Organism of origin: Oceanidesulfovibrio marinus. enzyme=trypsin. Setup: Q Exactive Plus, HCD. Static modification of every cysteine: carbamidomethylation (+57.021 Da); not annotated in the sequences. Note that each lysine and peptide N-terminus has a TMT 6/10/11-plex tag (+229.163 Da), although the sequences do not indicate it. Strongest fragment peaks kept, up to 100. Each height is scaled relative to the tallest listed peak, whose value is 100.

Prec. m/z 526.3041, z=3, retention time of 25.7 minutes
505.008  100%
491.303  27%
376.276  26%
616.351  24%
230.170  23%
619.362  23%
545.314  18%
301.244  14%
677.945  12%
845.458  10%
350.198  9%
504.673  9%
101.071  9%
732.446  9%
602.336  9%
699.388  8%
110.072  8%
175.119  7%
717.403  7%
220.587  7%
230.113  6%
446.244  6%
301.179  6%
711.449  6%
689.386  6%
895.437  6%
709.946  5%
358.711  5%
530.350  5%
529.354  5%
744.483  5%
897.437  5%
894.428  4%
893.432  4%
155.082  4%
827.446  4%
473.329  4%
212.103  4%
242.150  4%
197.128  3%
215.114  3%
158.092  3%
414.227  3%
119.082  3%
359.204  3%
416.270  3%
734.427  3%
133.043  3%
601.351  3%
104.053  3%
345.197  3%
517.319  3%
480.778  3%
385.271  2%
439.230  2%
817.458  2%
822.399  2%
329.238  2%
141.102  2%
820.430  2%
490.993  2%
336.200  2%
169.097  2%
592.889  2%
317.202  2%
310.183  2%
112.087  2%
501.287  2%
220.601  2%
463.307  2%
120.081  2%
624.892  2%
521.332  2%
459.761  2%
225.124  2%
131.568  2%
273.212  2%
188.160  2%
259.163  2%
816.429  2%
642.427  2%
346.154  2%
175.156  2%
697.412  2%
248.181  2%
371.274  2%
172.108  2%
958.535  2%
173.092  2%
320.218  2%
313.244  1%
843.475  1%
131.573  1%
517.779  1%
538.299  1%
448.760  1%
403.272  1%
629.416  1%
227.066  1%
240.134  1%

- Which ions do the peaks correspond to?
  376.276: y1
491.303: y2
619.362: y3
310.183: y3 2+
732.446: y4
345.197: b1
446.244: b2
545.314: b3
616.351: b4
717.403: b5
845.458: b6
958.535: b7
601.351: y3-H2O
602.336: y3-NH3
301.179: y3-H2O 2+
843.475: y5-NH3
699.388: b5-H2O
827.446: b6-H2O
317.202: a1
517.319: a3
817.458: a6
101.071: imm(Q)
230.170: whole tag

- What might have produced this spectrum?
  DTVATQLQDK, 99%

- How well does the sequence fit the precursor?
  That is an error of +2.0 ppm, since the calculated m/z is 526.3031.

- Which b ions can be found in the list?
  b1, b2, b3, b4, b5, b6 and b7.

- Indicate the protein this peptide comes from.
  HAMP domain-containing protein (E8L03_08065, A0ABX6NGQ5), residues 275 to 284.

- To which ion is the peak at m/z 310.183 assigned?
  m/z 310.183 is identified as y3 2+, representing the last 3 residues (QDK), charge 2+.